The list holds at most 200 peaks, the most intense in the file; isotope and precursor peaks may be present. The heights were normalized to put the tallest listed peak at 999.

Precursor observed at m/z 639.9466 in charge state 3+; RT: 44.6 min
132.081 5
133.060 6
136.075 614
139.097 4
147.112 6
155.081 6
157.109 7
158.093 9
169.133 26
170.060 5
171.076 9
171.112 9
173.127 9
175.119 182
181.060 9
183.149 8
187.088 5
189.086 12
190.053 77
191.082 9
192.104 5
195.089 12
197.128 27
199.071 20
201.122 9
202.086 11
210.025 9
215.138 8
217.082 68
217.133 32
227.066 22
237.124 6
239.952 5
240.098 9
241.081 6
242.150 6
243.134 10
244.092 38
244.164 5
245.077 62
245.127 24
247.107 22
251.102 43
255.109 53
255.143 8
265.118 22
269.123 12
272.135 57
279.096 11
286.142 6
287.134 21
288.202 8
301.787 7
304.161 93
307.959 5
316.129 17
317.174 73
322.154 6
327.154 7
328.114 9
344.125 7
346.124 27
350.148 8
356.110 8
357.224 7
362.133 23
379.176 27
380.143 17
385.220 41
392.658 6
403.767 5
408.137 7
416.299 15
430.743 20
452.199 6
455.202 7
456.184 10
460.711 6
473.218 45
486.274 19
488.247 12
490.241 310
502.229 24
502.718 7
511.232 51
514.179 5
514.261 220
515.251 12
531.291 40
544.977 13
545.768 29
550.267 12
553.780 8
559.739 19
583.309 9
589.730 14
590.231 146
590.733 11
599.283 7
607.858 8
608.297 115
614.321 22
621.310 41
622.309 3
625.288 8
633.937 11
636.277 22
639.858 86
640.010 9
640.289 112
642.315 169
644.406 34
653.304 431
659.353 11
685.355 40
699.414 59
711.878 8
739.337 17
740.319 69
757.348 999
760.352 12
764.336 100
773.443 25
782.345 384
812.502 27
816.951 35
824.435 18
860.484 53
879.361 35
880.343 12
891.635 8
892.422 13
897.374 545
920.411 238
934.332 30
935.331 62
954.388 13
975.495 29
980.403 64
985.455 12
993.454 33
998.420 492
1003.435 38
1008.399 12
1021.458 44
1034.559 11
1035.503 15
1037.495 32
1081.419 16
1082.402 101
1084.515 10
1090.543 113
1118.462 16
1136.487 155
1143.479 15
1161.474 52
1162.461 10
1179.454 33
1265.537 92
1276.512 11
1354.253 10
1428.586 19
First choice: DRLEQDYTDEYWER - secure
Modified residues: none
Calculated mass: 1916.8177 Da
Error: +0.1 ppm
Bonds covered: 12 of 13
From protein: Spindle pole body component (SMACR_01693, A0A8S9A4K5)
Protein positions: 383-396
Species: Sordaria macrospora
Order not shown by the fragments: D1-R2
Peaks accounted for: [(175.119, "y1+"), (304.161, "y2+"), (490.241, "y3+"), (653.304, "y4+"), (327.154, "y4++"), (782.345, "y5+"), (897.374, "y6+"), (998.420, "y7+"), (1161.474, "y8+"), (1276.512, "y9+"), (272.135, "b2+"), (385.220, "b3+"), (514.261, "b4+"), (642.315, "b5+"), (757.348, "b6+"), (379.176, "b6++"), (920.411, "b7+"), (460.711, "b7++"), (1021.458, "b8+"), (511.232, "b8++"), (1136.487, "b9+"), (1265.537, "b10+"), (1428.586, "b11+"), (157.109, "y1-H2O+"), (158.093, "y1-NH3+"), (287.134, "y2-NH3+"), (473.218, "y3-NH3+"), (636.277, "y4-NH3+"), (764.336, "y5-H2O+"), (879.361, "y6-H2O+"), (880.343, "y6-NH3+"), (980.403, "y7-H2O+"), (1143.479, "y8-H2O+"), (255.109, "b2-NH3+"), (625.288, "b5-NH3+"), (739.337, "b6-H2O+"), (740.319, "b6-NH3+"), (452.199, "b7-NH3++"), (502.229, "b8-H2O++"), (502.718, "b8-NH3++"), (559.739, "b9-H2O++"), (357.224, "a3+"), (614.321, "a5+"), (892.422, "a7+"), (633.937, "p-H2O+++"), (189.086, "internal TD-CO"), (199.071, "internal TD-H2O"), (215.138, "internal LE-CO"), (217.082, "internal TD"), (227.066, "internal DE-H2O"), (237.124, "internal YT-CO"), (243.134, "internal LE"), (244.092, "internal QD"), (245.077, "internal DE"), (247.107, "internal YT-H2O"), (251.102, "internal DY-CO"), (265.118, "internal YT"), (279.096, "internal DY"), (316.129, "internal WE"), (322.154, "internal YW-CO"), (328.114, "internal TDE-H2O"), (346.124, "internal TDE"), (350.148, "internal YW"), (362.133, "internal DYT-H2O"), (380.143, "internal DYT"), (408.137, "internal DEY"), (136.075, "Imm-Y")]

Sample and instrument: The specimen is from Sordaria macrospora. Experimental condition: strain: R19027 (wild type); genotype: wild type; genome: PRJNA391581; material: mycelium; time: 7 days; medium: BMM liquid medium; method: trypsin digestion, pH 8. Protease for the digest: trypsin.